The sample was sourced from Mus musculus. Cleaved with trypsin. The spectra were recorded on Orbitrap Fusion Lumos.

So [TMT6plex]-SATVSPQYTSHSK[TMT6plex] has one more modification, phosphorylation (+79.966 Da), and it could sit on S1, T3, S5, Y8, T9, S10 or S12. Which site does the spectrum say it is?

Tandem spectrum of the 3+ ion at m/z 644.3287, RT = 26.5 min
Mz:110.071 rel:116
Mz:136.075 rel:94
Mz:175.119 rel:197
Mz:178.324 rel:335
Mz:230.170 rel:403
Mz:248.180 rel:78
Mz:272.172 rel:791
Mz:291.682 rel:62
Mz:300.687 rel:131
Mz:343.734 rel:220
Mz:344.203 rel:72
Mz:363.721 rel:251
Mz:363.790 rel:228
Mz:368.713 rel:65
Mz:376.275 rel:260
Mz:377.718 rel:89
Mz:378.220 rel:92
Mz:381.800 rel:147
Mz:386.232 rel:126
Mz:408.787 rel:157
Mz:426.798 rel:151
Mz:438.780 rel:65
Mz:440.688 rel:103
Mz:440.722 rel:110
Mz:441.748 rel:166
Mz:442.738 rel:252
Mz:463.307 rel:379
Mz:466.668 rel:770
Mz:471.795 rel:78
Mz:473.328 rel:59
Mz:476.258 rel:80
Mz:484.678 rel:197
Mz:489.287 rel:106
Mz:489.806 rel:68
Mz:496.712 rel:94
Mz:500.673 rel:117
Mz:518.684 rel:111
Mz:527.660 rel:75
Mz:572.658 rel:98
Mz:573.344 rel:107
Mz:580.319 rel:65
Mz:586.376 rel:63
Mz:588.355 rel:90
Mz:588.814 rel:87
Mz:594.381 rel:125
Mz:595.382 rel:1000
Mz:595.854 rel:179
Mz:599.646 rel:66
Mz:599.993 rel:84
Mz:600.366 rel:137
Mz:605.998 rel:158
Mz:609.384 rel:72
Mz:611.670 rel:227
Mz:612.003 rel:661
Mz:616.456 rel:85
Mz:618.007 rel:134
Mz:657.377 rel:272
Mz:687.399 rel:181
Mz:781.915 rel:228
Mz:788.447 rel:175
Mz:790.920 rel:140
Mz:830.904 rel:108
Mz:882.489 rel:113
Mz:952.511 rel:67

Judged by b3 at 489.287 and b4 at 588.355, the fit is to S5 and not to T3. Agreement with y6^2 at 476.258 and y8^2 at 588.814 is found for S5 but not for Y8. Checked against b3 at 489.287 and b4 at 588.355: S5 fits, no fit for S1. The site is S5, that is, [TMT6plex]-SATVS[Phospho]PQYTSHSK[TMT6plex].

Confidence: 99%
Matched peaks: 230.170 (tag ion) | 463.307 (y2) | 657.377 (b5-H3PO4) | 376.275 (y1) | 611.670 (parent-H3PO4^3) | 687.399 (y4) | 788.447 (y5) | 600.366 (y3) | 300.687 (y3^2) | 110.071 (H immonium) | 882.489 (b7-H3PO4) | 489.287 (b3) | 136.075 (Y immonium) | 588.355 (b4) | 588.814 (y8^2) | 476.258 (y6^2) | 344.203 (y4^2) | 291.682 (y3-H2O^2)